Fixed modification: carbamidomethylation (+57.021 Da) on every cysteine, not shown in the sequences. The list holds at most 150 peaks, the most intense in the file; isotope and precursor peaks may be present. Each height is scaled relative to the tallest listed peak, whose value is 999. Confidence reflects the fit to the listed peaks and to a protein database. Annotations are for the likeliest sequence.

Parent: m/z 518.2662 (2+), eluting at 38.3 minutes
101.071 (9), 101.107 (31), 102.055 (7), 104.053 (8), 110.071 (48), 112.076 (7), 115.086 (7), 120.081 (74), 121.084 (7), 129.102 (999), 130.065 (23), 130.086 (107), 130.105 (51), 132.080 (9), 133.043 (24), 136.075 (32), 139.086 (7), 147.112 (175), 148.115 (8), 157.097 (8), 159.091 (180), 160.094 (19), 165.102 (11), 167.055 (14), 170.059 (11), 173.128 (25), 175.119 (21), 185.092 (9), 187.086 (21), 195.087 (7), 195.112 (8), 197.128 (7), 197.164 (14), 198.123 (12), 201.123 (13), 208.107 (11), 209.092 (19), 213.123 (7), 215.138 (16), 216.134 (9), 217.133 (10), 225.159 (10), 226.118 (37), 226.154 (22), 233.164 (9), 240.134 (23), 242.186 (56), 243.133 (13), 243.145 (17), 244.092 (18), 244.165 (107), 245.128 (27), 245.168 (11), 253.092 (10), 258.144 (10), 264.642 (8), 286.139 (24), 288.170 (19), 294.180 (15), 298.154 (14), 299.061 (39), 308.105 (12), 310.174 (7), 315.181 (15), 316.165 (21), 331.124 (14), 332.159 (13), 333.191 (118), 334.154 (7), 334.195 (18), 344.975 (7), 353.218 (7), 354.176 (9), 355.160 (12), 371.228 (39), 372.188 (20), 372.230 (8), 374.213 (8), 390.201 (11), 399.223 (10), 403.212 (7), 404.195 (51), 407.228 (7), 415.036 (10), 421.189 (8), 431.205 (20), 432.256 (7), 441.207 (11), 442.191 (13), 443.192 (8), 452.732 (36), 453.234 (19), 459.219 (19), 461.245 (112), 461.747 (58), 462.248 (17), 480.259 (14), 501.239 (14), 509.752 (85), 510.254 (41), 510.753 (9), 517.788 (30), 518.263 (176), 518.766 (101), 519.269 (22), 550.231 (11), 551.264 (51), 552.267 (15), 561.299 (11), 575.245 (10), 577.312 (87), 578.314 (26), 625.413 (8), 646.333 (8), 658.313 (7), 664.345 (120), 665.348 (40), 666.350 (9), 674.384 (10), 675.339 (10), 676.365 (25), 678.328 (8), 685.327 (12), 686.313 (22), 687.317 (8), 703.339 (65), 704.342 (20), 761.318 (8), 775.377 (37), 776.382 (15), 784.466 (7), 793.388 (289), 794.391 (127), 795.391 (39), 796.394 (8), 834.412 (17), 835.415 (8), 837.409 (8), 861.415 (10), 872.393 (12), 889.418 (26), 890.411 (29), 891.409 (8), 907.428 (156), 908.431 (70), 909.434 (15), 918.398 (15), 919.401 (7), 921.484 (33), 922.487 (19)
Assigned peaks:
147.11  y1
333.19  y2
480.26  y3
577.31  y4
664.35  y5
793.39  y6
907.43  y7
243.15  b2
372.19  b3
459.22  b4
703.34  b6
889.42  b7
129.10  y1-H2O
130.09  y1-NH3
315.18  y2-H2O
316.17  y2-NH3
462.25  y3-H2O
646.33  y5-H2O
775.38  y6-H2O
890.41  y7-NH3
226.12  b2-NH3
354.18  b3-H2O
355.16  b3-NH3
441.21  b4-H2O
442.19  b4-NH3
685.33  b6-H2O
686.31  b6-NH3
872.39  b7-NH3
101.11  a1
509.75  parent-NH3^2
518.26  parent^2
157.10  internal SP-CO
185.09  internal SP
217.13  internal PF-CO
244.09  internal NE
245.13  internal PF
331.12  internal NES
332.16  internal SPF
334.15  internal FW
431.21  internal PFW
102.06  imm(E)
120.08  imm(F)
159.09  imm(W)
121.08  imm(F)+i
130.11  y1-H2O+i
148.12  y1+i
160.09  imm(W)+i
334.20  y2+i
443.19  b4-NH3+i
510.25  parent-NH3^2+i
510.75  parent-NH3^2+2i
518.77  parent^2+i
519.27  parent^2+2i
578.31  y4+i
665.35  y5+i
666.35  y5+2i
687.32  b6-NH3+i
704.34  b6+i
776.38  y6-H2O+i
794.39  y6+i
795.39  y6+2i
796.39  y6+3i
891.41  y7-NH3+i
908.43  y7+i
909.43  y7+2i
Best match: KNESPFWK
How sure: 99%
Theoretical neutral mass: 1034.5185 Da | Explained intensity: 71% | Species: Homo sapiens | Neutral mass: 1034.518 Da | Residues whose order the peaks leave open: none

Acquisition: The biological source of the sample is Homo sapiens. Sample details: method: strong cation exchange fractionation; extract: strong cation exchange peptide fraction; fraction: SCX fraction X. The protein sample was treated with trypsin for digestion. Fragmentation mode: HCD.